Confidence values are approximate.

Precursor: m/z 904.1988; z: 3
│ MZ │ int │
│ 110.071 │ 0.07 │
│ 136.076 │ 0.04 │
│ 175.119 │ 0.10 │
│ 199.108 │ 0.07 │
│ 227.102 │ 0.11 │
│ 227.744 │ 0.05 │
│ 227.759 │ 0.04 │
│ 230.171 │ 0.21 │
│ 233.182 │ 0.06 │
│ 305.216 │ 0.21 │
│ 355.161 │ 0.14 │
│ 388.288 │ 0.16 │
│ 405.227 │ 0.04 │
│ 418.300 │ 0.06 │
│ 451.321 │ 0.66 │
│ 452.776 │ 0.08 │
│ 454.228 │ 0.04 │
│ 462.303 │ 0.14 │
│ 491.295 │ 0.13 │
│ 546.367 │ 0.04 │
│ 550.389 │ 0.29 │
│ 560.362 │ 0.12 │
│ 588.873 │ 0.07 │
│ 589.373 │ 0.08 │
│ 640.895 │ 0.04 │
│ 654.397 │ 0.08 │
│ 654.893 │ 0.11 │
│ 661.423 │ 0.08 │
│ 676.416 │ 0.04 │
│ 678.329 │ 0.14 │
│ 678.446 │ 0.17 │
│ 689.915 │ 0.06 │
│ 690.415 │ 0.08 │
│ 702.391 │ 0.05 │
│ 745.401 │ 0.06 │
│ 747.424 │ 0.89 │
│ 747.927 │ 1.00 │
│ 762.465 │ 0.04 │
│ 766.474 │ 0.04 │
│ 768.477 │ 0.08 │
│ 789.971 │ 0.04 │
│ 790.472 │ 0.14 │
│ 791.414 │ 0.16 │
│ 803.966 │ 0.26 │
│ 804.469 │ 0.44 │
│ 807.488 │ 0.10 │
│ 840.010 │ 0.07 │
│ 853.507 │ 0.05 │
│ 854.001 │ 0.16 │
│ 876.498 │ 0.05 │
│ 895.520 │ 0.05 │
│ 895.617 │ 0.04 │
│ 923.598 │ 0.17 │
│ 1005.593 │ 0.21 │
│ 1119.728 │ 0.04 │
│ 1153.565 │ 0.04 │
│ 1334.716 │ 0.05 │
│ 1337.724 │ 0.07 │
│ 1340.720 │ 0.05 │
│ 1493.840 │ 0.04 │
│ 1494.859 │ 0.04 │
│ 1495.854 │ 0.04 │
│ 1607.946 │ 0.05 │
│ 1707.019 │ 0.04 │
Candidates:
  (tmtpro)-WK(tmtpro)PVGMADLVTPEQVK(tmtpro) | 99%
PTMs: a TMTpro tag on the N-terminus, a TMTpro tag on K2 and a TMTpro tag on K16
Calculated monoisotopic mass: 2709.5709 Da
Explained intensity: 73%
Backbone bonds with an ion: 14 of 15
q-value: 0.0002
Neutral mass: 2709.575 Da
Residues the ladder does not order: P3-V4
Peak annotations:
  199.108 int(TP)
  227.102 int(PE)
  305.216 tag ion
  355.161 int(PEQ)
  451.321 y1
  452.776 y5^2
  454.228 int(PEQV)
  462.303 b2^2
  491.295 b1
  550.389 y2
  560.362 b4^2
  588.873 b5^2
  589.373 b5^2 M+1
  654.397 b6^2
  654.893 b6^2 M+1
  661.423 y3-NH3
  678.446 y3
  689.915 b7^2
  690.415 b7^2 M+1
  747.424 b8^2
  747.927 b8^2 M+1
  790.472 y4-NH3
  803.966 b9^2
  804.469 b9^2 M+1
  807.488 y4
  853.507 b10^2
  895.520 b11-NH3^2
  895.617 a2
  923.598 b2
  1005.593 y6
  1119.728 b4
  1493.840 b8

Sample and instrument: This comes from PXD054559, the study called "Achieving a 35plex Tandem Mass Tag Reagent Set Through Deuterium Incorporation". Sampled organism(s): Homo sapiens. The sample: material: cells. Proteolysis: trypsin. The spectra were recorded with HCD fragmentation.